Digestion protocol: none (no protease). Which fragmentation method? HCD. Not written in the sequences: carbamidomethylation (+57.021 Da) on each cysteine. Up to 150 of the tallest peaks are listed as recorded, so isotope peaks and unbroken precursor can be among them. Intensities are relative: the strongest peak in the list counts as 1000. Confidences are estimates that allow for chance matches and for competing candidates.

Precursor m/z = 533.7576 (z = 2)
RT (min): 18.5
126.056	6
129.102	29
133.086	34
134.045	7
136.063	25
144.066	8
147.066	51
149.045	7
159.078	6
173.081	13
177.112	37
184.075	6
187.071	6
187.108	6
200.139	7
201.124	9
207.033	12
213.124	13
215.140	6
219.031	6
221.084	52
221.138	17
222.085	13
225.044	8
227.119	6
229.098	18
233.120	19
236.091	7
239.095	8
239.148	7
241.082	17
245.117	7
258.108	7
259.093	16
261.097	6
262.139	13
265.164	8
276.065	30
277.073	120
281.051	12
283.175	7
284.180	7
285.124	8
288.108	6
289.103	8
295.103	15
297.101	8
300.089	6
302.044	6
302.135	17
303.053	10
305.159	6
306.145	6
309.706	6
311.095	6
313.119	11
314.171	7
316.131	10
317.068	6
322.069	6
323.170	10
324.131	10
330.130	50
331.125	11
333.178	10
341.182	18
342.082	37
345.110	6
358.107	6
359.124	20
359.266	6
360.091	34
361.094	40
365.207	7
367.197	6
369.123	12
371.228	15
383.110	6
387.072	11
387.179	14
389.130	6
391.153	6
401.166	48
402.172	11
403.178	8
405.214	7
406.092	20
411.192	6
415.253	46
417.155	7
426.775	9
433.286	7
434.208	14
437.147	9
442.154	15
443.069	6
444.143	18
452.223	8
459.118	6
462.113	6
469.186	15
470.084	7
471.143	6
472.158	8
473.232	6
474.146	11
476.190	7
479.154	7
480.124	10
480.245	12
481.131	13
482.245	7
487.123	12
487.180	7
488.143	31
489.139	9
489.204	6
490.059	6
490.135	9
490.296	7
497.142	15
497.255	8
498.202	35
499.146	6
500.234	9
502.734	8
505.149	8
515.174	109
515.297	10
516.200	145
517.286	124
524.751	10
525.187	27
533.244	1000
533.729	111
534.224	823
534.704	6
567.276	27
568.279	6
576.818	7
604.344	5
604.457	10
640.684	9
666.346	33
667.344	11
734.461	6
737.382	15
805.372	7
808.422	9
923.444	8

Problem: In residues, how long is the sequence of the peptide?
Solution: Residue count: 10.

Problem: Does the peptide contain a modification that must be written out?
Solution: Yes. The peptide carries the following: acetylation on the N-terminus.

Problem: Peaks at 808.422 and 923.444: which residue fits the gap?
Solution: Subtraction gives 115.022, which matches the residue mass of aspartate (D) (115.027).

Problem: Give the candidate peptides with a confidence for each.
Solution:
- (ac)-TDAAVSFAKD [near certain, 99%]

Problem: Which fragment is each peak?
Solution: 330.130: b3; 401.166: b4; 666.346: y6; 567.276: y5; 241.082: b2-H2O; 302.135: a3; 259.093: b2; 737.382: y7; 262.139: y2; 480.245: y4; 667.344: y6 iso1; 402.172: b4 iso1; 524.751: prec-H2O²⁺; 333.178: y3; 500.234: b5; 808.422: y8; 923.444: y9; 144.066: b1; 805.372: b8; 134.045: y1; 568.279: y5 iso1

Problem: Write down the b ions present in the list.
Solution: b1, b2, b3, b4, b5 and b8.

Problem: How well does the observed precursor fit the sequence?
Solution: Taking 533.7562 as the calculated m/z, the error equals +2.6 ppm.

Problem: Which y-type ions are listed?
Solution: y1, y2, y3, y4, y5, y6, y7, y8 and y9.